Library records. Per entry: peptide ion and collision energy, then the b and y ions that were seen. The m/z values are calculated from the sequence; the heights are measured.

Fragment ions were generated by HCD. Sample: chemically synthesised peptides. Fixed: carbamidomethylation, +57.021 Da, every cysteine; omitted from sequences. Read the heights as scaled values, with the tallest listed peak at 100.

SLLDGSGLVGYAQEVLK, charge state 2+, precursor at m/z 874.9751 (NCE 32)
147.113 11 y1
201.123 81 b2
260.197 16 y2
314.207 10 b3
359.265 13 y3
429.234 9 b4
486.256 4 b5
488.308 16 y4
573.288 3 b6
616.366 15 y5
630.309 12 b7
687.404 28 y6
743.393 8 b8
842.462 3 b9
850.467 15 y7
899.483 1 b10
907.488 100 y8
1006.557 54 y9
1119.641 11 y10
1176.662 27 y11
1263.694 11 y12
1320.716 20 y13
1435.743 22 y14
1548.827 5 y15

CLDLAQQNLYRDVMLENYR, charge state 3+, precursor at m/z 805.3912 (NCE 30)
175.119 6 y1
274.122 19 b2
389.149 48 b3
452.225 8 y3
502.233 3 b4
573.270 2 b5
581.268 3 y4
598.298 4 y9^2
679.830 3 y10^2
694.352 4 y5
736.372 6 y11^2
793.393 10 y12^2
825.392 10 y6
857.422 18 y13^2
921.452 45 y14^2
924.461 6 y7
956.970 76 y15^2
1013.512 35 y16^2
1039.488 7 y8
1071.026 100 y17^2
1127.568 9 y18^2

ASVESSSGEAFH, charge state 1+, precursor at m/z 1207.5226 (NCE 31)
156.077 100 y1
303.145 69 y2
374.182 80 y3
560.246 51 y5
647.278 57 y6
734.310 41 y7
821.342 72 y8
834.348 42 b9
905.385 52 b10

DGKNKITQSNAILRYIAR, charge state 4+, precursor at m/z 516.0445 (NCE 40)
173.056 6 b2
175.119 60 y1
246.156 9 y2
272.148 1 b5^2
301.151 10 b3
328.690 6 b6^2
339.706 5 y5^2
359.240 7 y3
379.214 3 b7^2
396.248 20 y6^2
415.194 18 b4
443.243 6 b8^2
452.790 18 y7^2
488.309 34 y8^2
522.303 16 y4
543.289 12 b5
545.330 37 y9^2
549.662 2 y14^3
579.299 1 b11^2
587.676 2 y15^3
588.846 100 y10^2
652.875 47 y11^2
656.373 4 b6
678.405 1 y5
703.399 73 y12^2
757.420 2 b7
759.941 20 y13^2
791.489 1 y6
823.989 3 y14^2
881.010 2 y15^2